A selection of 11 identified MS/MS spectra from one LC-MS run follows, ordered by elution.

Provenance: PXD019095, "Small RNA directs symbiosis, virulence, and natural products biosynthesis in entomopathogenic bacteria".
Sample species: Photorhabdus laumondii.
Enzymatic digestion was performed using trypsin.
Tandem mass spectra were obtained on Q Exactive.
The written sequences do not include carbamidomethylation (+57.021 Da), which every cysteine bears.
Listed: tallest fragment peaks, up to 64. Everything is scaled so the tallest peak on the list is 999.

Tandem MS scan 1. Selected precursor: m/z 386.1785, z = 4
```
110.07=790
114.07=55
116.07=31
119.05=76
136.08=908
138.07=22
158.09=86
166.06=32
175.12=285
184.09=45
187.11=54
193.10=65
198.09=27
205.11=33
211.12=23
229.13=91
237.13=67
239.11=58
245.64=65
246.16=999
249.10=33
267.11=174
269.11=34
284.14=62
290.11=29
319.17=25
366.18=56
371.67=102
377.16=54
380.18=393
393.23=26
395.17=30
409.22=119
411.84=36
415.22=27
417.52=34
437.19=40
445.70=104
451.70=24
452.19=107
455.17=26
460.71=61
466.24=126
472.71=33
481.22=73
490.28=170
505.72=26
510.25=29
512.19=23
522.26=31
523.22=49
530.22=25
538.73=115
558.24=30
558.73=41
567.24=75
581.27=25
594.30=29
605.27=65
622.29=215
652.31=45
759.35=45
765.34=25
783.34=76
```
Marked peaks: 175.12 -> y(1) | 246.16 -> y(2) | 409.22 -> y(3) | 205.11 -> y(3) 2+ | 466.24 -> y(4) | 581.27 -> y(5) | 652.31 -> y(6) | 783.34 -> y(7) | 460.71 -> y(8) 2+ | 267.11 -> b(2) | 395.17 -> b(3) | 198.09 -> b(3) 2+ | 452.19 -> b(4) | 523.22 -> b(5) | 622.29 -> b(6) | 759.35 -> b(7) | 380.18 -> b(7) 2+ | 445.70 -> b(8) 2+ | 481.22 -> b(9) 2+ | 538.73 -> b(10) 2+ | 567.24 -> b(11) 2+ | 158.09 -> y(1)-NH3 | 229.13 -> y(2)-NH3 | 765.34 -> y(7)-H2O | 451.70 -> y(8)-H2O 2+ | 249.10 -> b(2)-H2O | 377.16 -> b(3)-H2O | 605.27 -> b(6)-NH3 | 371.67 -> b(7)-NH3 2+ | 437.19 -> b(8)-NH3 2+ | 472.71 -> b(9)-NH3 2+ | 530.22 -> b(10)-NH3 2+ | 558.24 -> b(11)-H2O 2+ | 558.73 -> b(11)-NH3 2+ | 239.11 -> a(2) | 594.30 -> a(6) | 237.13 -> internal VH | 269.11 -> internal HM | 455.17 -> internal HMAD | 110.07 -> immonium H | 136.08 -> immonium Y
Leading candidate: HEQGAVHMADGYAR [firm, 99%]
Theoretical neutral mass: 1540.6841 Da
Protein: Acetolactate synthase (ilvI, A0A6L9JLB0)

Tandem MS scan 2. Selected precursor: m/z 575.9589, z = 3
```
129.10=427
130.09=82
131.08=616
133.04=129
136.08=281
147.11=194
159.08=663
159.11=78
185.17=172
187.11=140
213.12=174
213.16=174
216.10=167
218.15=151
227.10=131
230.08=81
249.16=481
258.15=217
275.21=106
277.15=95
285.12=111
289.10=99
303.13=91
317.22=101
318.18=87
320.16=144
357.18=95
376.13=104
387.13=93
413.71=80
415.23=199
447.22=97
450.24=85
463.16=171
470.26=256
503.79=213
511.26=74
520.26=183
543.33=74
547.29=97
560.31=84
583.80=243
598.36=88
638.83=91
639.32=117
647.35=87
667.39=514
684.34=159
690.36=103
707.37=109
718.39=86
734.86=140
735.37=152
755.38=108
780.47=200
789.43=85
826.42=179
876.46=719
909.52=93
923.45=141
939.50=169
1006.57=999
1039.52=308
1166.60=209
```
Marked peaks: 147.11 -> y(1) | 218.15 -> y(2) | 317.22 -> y(3) | 159.11 -> y(3) 2+ | 667.39 -> y(7) | 780.47 -> y(8) | 909.52 -> y(9) | 1006.57 -> y(10) | 503.79 -> y(10) 2+ | 1166.60 -> y(11) | 583.80 -> y(11) 2+ | 734.86 -> y(14) 2+ | 159.08 -> b(2) | 258.15 -> b(3) | 129.10 -> y(1)-H2O | 130.09 -> y(1)-NH3 | 638.83 -> y(12)-H2O 2+ | 639.32 -> y(12)-NH3 2+ | 131.08 -> a(2) | 187.11 -> internal VS | 216.10 -> internal SQ | 227.10 -> internal PE | 285.12 -> internal SSQ-H2O | 289.10 -> internal QC | 303.13 -> internal SSQ | 357.18 -> internal EIGG | 376.13 -> internal SQC | 387.13 -> internal CPE | 463.16 -> internal SSQC | 133.04 -> immonium C(cam) | 735.37 -> y(14) 2+ 13C
Leading candidate: SAVSSQCPEIGGHVVAK [firm, 99%]
Theoretical neutral mass: 1724.8516 Da
Protein: Aspartokinase (lysC, A0A6L9JRI5)
Likely interfering peptide: NDDTFIEGNK (2+, m/z 576.76): 230.08 -> b(2) | 318.18 -> y(3) | 447.22 -> y(4) | 560.31 -> y(5) | 707.37 -> y(6) | 923.45 -> y(8)

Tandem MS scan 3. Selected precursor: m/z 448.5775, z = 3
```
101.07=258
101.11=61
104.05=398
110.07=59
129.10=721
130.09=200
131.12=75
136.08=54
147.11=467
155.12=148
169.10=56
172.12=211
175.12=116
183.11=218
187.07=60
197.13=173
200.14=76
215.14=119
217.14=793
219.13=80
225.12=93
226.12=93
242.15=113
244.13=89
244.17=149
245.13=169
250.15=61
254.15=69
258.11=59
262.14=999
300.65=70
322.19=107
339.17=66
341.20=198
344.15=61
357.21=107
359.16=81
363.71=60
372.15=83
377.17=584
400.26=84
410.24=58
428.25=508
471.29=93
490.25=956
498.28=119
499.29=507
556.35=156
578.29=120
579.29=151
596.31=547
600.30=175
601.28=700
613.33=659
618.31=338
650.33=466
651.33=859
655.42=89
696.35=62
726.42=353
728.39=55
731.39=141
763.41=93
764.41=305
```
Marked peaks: 147.11 -> y(1) | 262.14 -> y(2) | 377.17 -> y(3) | 490.25 -> y(4) | 618.31 -> y(5) | 731.39 -> y(6) | 357.21 -> b(3) | 428.25 -> b(4) | 499.29 -> b(5) | 250.15 -> b(5) 2+ | 613.33 -> b(6) | 726.42 -> b(7) | 363.71 -> b(7) 2+ | 129.10 -> y(1)-H2O | 130.09 -> y(1)-NH3 | 244.13 -> y(2)-H2O | 359.16 -> y(3)-H2O | 600.30 -> y(5)-H2O | 601.28 -> y(5)-NH3 | 300.65 -> y(5)-H2O 2+ | 410.24 -> b(4)-H2O | 596.31 -> b(6)-NH3 | 101.11 -> a(1) | 400.26 -> a(4) | 471.29 -> a(5) | 187.07 -> internal DA | 242.15 -> internal LQ | 258.11 -> internal DAA | 344.15 -> internal LDD | 372.15 -> internal DAAN | 101.07 -> immonium Q
Leading candidate: KLDAANLQLDDK [firm, 99%]
Theoretical neutral mass: 1342.7092 Da
Protein: SH3 domain-containing protein (GPY51_09275, A0A6L9JJT0)

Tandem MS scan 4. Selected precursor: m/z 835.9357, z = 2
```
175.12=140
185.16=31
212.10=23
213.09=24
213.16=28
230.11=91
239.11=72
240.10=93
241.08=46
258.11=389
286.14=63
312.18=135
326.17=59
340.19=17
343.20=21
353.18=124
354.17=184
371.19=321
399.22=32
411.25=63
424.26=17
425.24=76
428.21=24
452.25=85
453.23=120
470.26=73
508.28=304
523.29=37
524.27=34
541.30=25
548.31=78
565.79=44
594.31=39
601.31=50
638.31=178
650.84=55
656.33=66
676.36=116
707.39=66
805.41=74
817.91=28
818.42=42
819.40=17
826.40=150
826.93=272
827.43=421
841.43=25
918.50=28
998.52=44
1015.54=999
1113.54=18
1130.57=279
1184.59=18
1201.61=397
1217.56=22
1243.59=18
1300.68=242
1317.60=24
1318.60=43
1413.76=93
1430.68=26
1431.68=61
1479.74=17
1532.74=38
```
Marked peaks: 175.12 -> y(1) | 312.18 -> y(2) | 411.25 -> y(3) | 548.31 -> y(4) | 676.36 -> y(5) | 805.41 -> y(6) | 918.50 -> y(7) | 1015.54 -> y(8) | 508.28 -> y(8) 2+ | 1130.57 -> y(9) | 565.79 -> y(9) 2+ | 1201.61 -> y(10) | 601.31 -> y(10) 2+ | 1300.68 -> y(11) | 650.84 -> y(11) 2+ | 1413.76 -> y(12) | 707.39 -> y(12) 2+ | 258.11 -> b(2) | 371.19 -> b(3) | 470.26 -> b(4) | 541.30 -> b(5) | 656.33 -> b(6) | 998.52 -> y(8)-NH3 | 1113.54 -> y(9)-NH3 | 240.10 -> b(2)-H2O | 241.08 -> b(2)-NH3 | 353.18 -> b(3)-H2O | 354.17 -> b(3)-NH3 | 452.25 -> b(4)-H2O | 453.23 -> b(4)-NH3 | 523.29 -> b(5)-H2O | 524.27 -> b(5)-NH3 | 638.31 -> b(6)-H2O | 1243.59 -> b(11)-NH3 | 230.11 -> a(2) | 343.20 -> a(3) | 826.93 -> precursor-H2O 2+ | 827.43 -> precursor-NH3 2+ | 185.16 -> internal IV-CO | 213.09 -> internal DP | 213.16 -> internal IV | 286.14 -> internal VAD | 326.17 -> internal DPL | 340.19 -> internal PLE | 399.22 -> internal IVAD
Leading candidate: QEIVADPLEQHVHR [firm, 99%]
Theoretical neutral mass: 1669.8536 Da
Protein: NADH-quinone oxidoreductase subunit B (nuoB, Q7N2I8)

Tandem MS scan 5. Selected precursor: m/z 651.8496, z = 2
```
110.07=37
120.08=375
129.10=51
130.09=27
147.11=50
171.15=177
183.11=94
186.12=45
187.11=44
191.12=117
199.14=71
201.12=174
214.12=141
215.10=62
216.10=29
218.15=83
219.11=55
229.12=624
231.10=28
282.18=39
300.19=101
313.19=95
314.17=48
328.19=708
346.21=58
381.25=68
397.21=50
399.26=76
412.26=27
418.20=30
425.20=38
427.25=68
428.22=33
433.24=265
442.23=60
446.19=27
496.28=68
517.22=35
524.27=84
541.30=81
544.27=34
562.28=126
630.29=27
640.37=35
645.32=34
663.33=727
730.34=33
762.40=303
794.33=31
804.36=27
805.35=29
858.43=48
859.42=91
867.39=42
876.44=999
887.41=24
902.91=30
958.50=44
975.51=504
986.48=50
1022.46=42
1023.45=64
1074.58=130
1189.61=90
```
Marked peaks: 147.11 -> y(1) | 218.15 -> y(2) | 346.21 -> y(3) | 433.24 -> y(4) | 562.28 -> y(5) | 663.33 -> y(6) | 762.40 -> y(7) | 876.44 -> y(8) | 975.51 -> y(9) | 1074.58 -> y(10) | 1189.61 -> y(11) | 229.12 -> b(2) | 328.19 -> b(3) | 427.25 -> b(4) | 541.30 -> b(5) | 640.37 -> b(6) | 129.10 -> y(1)-H2O | 130.09 -> y(1)-NH3 | 544.27 -> y(5)-H2O | 645.32 -> y(6)-H2O | 858.43 -> y(8)-H2O | 859.42 -> y(8)-NH3 | 524.27 -> b(5)-NH3 | 201.12 -> a(2) | 300.19 -> a(3) | 399.26 -> a(4) | 171.15 -> internal VV-CO | 186.12 -> internal VN-CO | 187.11 -> internal DV-CO | 199.14 -> internal VV | 214.12 -> internal VN | 215.10 -> internal DV | 216.10 -> internal SQ | 231.10 -> internal TE | 313.19 -> internal VVN | 314.17 -> internal DVV | 412.26 -> internal VVNV | 428.22 -> internal DVVN | 446.19 -> internal TESQ
Leading candidate: LDVVNVTESQAK [firm, 99%]
Theoretical neutral mass: 1301.6827 Da
Protein: NADH-quinone oxidoreductase subunit E (nuoE, A0A6L9JSB1)
Likely interfering peptide: FAGTGEDHIAFSSPDENR (3+, m/z 650.63): 219.11 -> b(2) | 418.20 -> y(3) | 630.29 -> y(5) | 804.36 -> y(7) | 1022.46 -> y(9)

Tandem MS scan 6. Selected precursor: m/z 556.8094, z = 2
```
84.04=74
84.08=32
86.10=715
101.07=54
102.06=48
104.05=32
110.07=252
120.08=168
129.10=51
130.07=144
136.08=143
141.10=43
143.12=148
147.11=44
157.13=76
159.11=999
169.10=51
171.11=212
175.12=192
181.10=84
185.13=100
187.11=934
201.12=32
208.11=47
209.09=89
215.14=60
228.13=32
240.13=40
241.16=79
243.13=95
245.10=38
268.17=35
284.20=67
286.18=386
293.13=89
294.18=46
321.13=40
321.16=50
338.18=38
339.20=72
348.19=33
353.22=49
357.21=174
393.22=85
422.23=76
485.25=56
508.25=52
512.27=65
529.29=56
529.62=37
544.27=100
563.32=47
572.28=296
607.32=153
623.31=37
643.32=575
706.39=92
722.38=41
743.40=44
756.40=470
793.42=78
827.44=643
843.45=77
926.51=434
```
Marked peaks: 175.12 -> y(1) | 338.18 -> y(2) | 485.25 -> y(3) | 572.28 -> y(4) | 643.32 -> y(5) | 756.40 -> y(6) | 827.44 -> y(7) | 926.51 -> y(8) | 187.11 -> b(2) | 286.18 -> b(3) | 357.21 -> b(4) | 321.16 -> y(2)-NH3 | 169.10 -> b(2)-H2O | 268.17 -> b(3)-H2O | 339.20 -> b(4)-H2O | 159.11 -> a(2) | 143.12 -> internal VA-CO | 157.13 -> internal AL-CO | 171.11 -> internal VA | 185.13 -> internal AL | 284.20 -> internal VAL | 86.10 -> immonium L/I | 120.08 -> immonium F | 136.08 -> immonium Y
Leading candidate: SVVALASFYR [firm, 99%]
Theoretical neutral mass: 1111.6026 Da
Protein: Peptidyl-tRNA hydrolase (pth, Q7N5A1)

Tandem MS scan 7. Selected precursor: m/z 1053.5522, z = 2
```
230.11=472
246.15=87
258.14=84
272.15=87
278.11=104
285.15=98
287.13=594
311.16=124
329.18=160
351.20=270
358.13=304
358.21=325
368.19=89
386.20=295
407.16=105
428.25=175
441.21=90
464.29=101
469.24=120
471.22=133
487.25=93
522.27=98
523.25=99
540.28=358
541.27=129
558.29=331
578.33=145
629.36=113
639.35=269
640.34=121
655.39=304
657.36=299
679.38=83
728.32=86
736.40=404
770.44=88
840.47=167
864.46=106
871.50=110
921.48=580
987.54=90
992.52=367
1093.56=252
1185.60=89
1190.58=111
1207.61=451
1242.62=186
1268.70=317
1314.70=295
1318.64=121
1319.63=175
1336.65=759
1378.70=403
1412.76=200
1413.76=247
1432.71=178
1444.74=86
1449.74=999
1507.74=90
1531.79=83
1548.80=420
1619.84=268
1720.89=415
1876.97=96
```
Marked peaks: 351.20 -> y(3) | 464.29 -> y(4) | 578.33 -> y(5) | 679.38 -> y(6) | 736.40 -> y(7) | 864.46 -> y(8) | 921.48 -> y(9) | 992.52 -> y(10) | 1093.56 -> y(11) | 1207.61 -> y(12) | 1336.65 -> y(13) | 1449.74 -> y(14) | 1548.80 -> y(15) | 1619.84 -> y(16) | 1720.89 -> y(17) | 1876.97 -> y(19) | 386.20 -> b(4) | 487.25 -> b(5) | 558.29 -> b(6) | 657.36 -> b(7) | 770.44 -> b(8) | 1242.62 -> b(13) | 1190.58 -> y(12)-NH3 | 1318.64 -> y(13)-H2O | 1319.63 -> y(13)-NH3 | 1432.71 -> y(14)-NH3 | 1531.79 -> y(15)-NH3 | 368.19 -> b(4)-H2O | 469.24 -> b(5)-H2O | 540.28 -> b(6)-H2O | 639.35 -> b(7)-H2O | 358.21 -> a(4) | 629.36 -> a(7) | 329.18 -> internal TNL | 640.34 -> b(7)-H2O 13C
Leading candidate: TQGVTAVIENTAGQGTNLGFK [good, 90%]
Theoretical neutral mass: 2105.0753 Da
Protein: Probable endonuclease 4 (nfo, A0A6L9JF80)

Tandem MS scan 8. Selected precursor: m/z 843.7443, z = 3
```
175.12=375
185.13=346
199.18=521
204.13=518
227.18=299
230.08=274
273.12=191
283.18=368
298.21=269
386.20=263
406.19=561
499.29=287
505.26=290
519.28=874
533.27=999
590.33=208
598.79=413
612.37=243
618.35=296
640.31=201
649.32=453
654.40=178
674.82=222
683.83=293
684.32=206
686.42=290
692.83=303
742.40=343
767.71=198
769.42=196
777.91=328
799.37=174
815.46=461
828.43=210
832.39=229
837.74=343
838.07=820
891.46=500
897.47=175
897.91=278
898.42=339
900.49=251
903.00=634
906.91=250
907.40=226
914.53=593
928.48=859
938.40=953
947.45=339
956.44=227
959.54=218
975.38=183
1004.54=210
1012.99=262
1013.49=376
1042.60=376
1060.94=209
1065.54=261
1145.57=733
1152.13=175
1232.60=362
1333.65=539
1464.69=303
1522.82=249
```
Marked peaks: 204.13 -> y(2) | 406.19 -> y(4) | 505.26 -> y(5) | 618.35 -> y(6) | 1145.57 -> y(11) | 1232.60 -> y(12) | 1333.65 -> y(13) | 1464.69 -> y(14) | 742.40 -> b(6) | 928.48 -> b(7) | 1065.54 -> b(8) | 533.27 -> b(8) 2+ | 598.79 -> b(9) 2+ | 649.32 -> b(10) 2+ | 692.83 -> b(11) 2+ | 906.91 -> b(15) 2+ | 956.44 -> b(16) 2+ | 1012.99 -> b(17) 2+ | 640.31 -> b(10)-H2O 2+ | 683.83 -> b(11)-H2O 2+ | 684.32 -> b(11)-NH3 2+ | 897.91 -> b(15)-H2O 2+ | 947.45 -> b(16)-H2O 2+ | 900.49 -> a(7) | 837.74 -> precursor-H2O 3+ | 838.07 -> precursor-NH3 3+ | 898.42 -> b(15)-H2O 2+ 13C | 907.40 -> b(15) 2+ 13C | 1013.49 -> b(17) 2+ 13C
Leading candidate: RPNLFNWHMTSPDESVLVSDGK [firm, 99%]
Theoretical neutral mass: 2528.2118 Da
Protein: Outer-membrane lipoprotein carrier protein (lolA, Q7N6E9)
Likely interfering peptide: NDYDQTHTPMFHQVEGLIIDR (3+, m/z 843.73): 175.12 -> y(1) | 230.08 -> b(2) | 686.42 -> y(6) | 815.46 -> y(7) | 914.53 -> y(8) | 975.38 -> b(8) | 1042.60 -> y(9)

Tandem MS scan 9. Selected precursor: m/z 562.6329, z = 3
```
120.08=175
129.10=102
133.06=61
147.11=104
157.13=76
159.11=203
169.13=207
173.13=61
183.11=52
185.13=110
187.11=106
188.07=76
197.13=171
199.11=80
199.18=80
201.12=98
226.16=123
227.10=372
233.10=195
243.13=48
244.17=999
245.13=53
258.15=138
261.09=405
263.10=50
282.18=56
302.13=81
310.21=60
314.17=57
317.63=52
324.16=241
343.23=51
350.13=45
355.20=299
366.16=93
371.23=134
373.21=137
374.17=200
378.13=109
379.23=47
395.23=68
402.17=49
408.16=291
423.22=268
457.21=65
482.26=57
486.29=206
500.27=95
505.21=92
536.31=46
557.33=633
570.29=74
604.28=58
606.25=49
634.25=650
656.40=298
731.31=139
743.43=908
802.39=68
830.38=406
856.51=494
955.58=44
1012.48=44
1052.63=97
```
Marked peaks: 147.11 -> y(1) | 244.17 -> y(2) | 373.21 -> y(3) | 187.11 -> y(3) 2+ | 486.29 -> y(4) | 557.33 -> y(5) | 656.40 -> y(6) | 743.43 -> y(7) | 856.51 -> y(8) | 955.58 -> y(9) | 1052.63 -> y(10) | 261.09 -> b(2) | 408.16 -> b(3) | 505.21 -> b(4) | 634.25 -> b(5) | 731.31 -> b(6) | 830.38 -> b(7) | 129.10 -> y(1)-H2O | 226.16 -> y(2)-H2O | 355.20 -> y(3)-H2O | 1012.48 -> b(9)-H2O | 233.10 -> a(2) | 606.25 -> a(5) | 802.39 -> a(7) | 157.13 -> internal AI-CO | 169.13 -> internal PV-CO | 173.13 -> internal IS-CO | 183.11 -> internal IS-H2O | 185.13 -> internal AI | 197.13 -> internal PV | 199.11 -> internal PE-CO | 201.12 -> internal IS | 227.10 -> internal PE | 243.13 -> internal IE | 245.13 -> internal FP | 258.15 -> internal SVA | 310.21 -> internal PVI | 314.17 -> internal AIE | 324.16 -> internal PEP | 371.23 -> internal ISVA | 374.17 -> internal EFP | 423.22 -> internal PEPV | 536.31 -> internal PEPVI | 120.08 -> immonium F
Leading candidate: MEFPEPVISVAIEPK [firm, 99%]
Theoretical neutral mass: 1684.8746 Da
Protein: Elongation factor G (fusA, Q7N9B2)

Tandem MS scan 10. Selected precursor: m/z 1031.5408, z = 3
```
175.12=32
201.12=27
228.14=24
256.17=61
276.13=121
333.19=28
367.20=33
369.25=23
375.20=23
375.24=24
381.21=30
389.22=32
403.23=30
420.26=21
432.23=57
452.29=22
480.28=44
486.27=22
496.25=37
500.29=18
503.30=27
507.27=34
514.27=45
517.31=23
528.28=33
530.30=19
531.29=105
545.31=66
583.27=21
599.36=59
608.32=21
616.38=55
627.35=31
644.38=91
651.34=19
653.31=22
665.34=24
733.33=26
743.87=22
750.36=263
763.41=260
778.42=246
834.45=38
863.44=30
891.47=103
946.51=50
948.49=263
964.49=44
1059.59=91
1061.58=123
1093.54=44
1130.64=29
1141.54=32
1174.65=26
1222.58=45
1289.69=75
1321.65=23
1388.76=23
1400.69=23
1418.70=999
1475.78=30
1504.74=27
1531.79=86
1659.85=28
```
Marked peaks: 175.12 -> y(1) | 333.19 -> y(3) | 496.25 -> y(4) | 763.41 -> y(7) | 834.45 -> y(8) | 891.47 -> y(9) | 948.49 -> y(10) | 1061.58 -> y(11) | 531.29 -> y(11) 2+ | 1174.65 -> y(12) | 1289.69 -> y(13) | 1388.76 -> y(14) | 1475.78 -> y(15) | 507.27 -> b(5) | 608.32 -> b(6) | 665.34 -> b(7) | 778.42 -> b(8) | 946.51 -> b(10) | 1059.59 -> b(11) | 530.30 -> b(11) 2+ | 1130.64 -> b(12) | 1504.74 -> b(16) | 743.87 -> b(16)-H2O 2+ | 228.14 -> internal LGG | 583.27 -> internal PAIADD
Leading candidate: HAAQVTGLPAIADDSGLSVDILGGAPGIYSAR [firm, 99%]
Theoretical neutral mass: 3091.5938 Da
Protein: dITP/XTP pyrophosphatase (plu1177, Q7N7H2)
Likely interfering peptide: VGVFQIPVEETLPPYSMR (2+, m/z 1031.54): 256.17 -> b(3) | 403.23 -> b(4) | 644.38 -> b(6) | 653.31 -> y(5) | 750.36 -> y(6) | 863.44 -> y(7) | 964.49 -> y(8) | 1093.54 -> y(9) | 1222.58 -> y(10) | 1321.65 -> y(11) | 1418.70 -> y(12) | 1531.79 -> y(13) | 1659.85 -> y(14)

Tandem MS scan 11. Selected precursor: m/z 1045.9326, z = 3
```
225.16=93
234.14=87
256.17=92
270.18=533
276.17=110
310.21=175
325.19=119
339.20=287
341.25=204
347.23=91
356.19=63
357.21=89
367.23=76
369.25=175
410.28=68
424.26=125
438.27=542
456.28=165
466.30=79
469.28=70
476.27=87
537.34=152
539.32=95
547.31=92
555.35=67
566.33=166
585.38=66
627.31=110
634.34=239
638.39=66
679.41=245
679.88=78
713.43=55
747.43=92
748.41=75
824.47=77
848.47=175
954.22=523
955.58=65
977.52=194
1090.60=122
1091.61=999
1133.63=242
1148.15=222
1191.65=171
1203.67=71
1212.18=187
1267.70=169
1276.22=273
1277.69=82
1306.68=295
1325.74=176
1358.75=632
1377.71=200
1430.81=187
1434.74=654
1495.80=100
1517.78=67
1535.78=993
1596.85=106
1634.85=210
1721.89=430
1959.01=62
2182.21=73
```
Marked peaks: 1133.63 -> y(11) | 1358.75 -> y(13) | 679.88 -> y(13) 2+ | 1495.80 -> y(14) | 748.41 -> y(14) 2+ | 1596.85 -> y(15) | 2182.21 -> y(20) | 1091.61 -> y(20) 2+ | 1148.15 -> y(21) 2+ | 1212.18 -> y(22) 2+ | 1276.22 -> y(23) 2+ | 1325.74 -> y(24) 2+ | 1430.81 -> y(26) 2+ | 954.22 -> y(26) 3+ | 276.17 -> b(2) | 585.38 -> b(5) | 713.43 -> b(6) | 848.47 -> y(8)-H2O | 1203.67 -> y(22)-NH3 2+ | 1267.70 -> y(23)-NH3 2+ | 469.28 -> b(4)-NH3 | 824.47 -> b(7)-NH3 | 310.21 -> internal PLV | 339.20 -> internal QIP | 356.19 -> internal VQQ | 438.27 -> internal PLVQ | 566.33 -> internal PLVQQ | 679.41 -> internal PLVQQI
Leading candidate: FKPLVQQIPVYLITHPQPGLLGSGTYLR [good, 90%]
Theoretical neutral mass: 3134.7645 Da
Protein: Glucokinase (glk, Q7N6Y0)
Likely interfering peptide: IGVVSVTGADTLETLSAELSK (2+, m/z 1045.57): 234.14 -> y(2) | 270.18 -> b(3) | 347.23 -> y(3) | 369.25 -> b(4) | 456.28 -> b(5) | 476.27 -> y(4) | 547.31 -> y(5) | 555.35 -> b(6) | 634.34 -> y(6) | 747.43 -> y(7) | 977.52 -> y(9) | 1090.60 -> y(10) | 1191.65 -> y(11) | 1306.68 -> y(12) | 1377.71 -> y(13) | 1434.74 -> y(14) | 1535.78 -> y(15) | 1634.85 -> y(16) | 1721.89 -> y(17)